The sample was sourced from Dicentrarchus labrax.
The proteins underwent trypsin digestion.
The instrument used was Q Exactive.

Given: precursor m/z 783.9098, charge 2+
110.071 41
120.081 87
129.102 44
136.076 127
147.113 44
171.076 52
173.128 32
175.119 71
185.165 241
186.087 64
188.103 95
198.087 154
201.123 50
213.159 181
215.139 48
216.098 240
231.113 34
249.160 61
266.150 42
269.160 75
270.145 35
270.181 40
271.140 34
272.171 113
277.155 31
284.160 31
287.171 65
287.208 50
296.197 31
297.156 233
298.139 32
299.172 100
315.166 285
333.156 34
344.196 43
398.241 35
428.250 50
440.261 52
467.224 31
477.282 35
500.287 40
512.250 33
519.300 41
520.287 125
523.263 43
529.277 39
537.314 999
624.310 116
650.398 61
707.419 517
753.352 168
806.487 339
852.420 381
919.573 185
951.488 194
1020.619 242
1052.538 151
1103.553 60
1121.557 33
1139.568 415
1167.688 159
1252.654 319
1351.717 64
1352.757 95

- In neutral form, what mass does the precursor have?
  Evaluating 2 × (m/z − 1.00728) gives 1565.805 Da.

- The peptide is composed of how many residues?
  14 residues in total.

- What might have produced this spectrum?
  1. NTVLSTVVETFNSR (99%)

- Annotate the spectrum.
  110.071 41 unassigned
120.081 87 imm(F)
129.102 44 unassigned
136.076 127 unassigned
147.113 44 unassigned
171.076 52 unassigned
173.128 32 internal TV-CO
175.119 71 y1
185.165 241 unassigned
186.087 64 unassigned
188.103 95 a2
198.087 154 b2-H2O
201.123 50 internal TV
213.159 181 unassigned
215.139 48 unassigned
216.098 240 b2
231.113 34 unassigned
249.160 61 unassigned
266.150 42 unassigned
269.160 75 unassigned
270.145 35 unassigned
270.181 40 unassigned
271.140 34 unassigned
272.171 113 unassigned
277.155 31 unassigned
284.160 31 unassigned
287.171 65 a3
287.208 50 unassigned
296.197 31 unassigned
297.156 233 b3-H2O
298.139 32 b3-NH3
299.172 100 unassigned
315.166 285 b3
333.156 34 unassigned
344.196 43 unassigned
398.241 35 unassigned
428.250 50 b4
440.261 52 unassigned
467.224 31 unassigned
477.282 35 unassigned
500.287 40 unassigned
512.250 33 unassigned
519.300 41 unassigned
520.287 125 unassigned
523.263 43 y4
529.277 39 unassigned
537.314 999 unassigned
624.310 116 y5
650.398 61 unassigned
707.419 517 unassigned
753.352 168 y6
806.487 339 unassigned
852.420 381 y7
919.573 185 unassigned
951.488 194 y8
1020.619 242 unassigned
1052.538 151 y9
1103.553 60 unassigned
1121.557 33 y10-H2O
1139.568 415 y10
1167.688 159 unassigned
1252.654 319 y11
1351.717 64 y12
1352.757 95 unassigned
Probably mixed in: VLGQFTLVGIPPAPR [z=2] - 213.159 is b2, 270.181 is b3, 272.171 is y2, 398.241 is b4, 440.261 is y4, 537.314 is y5, 650.398 is y6, 707.419 is y7, 806.487 is y8, 919.573 is y9, 1020.619 is y10, 1167.688 is y11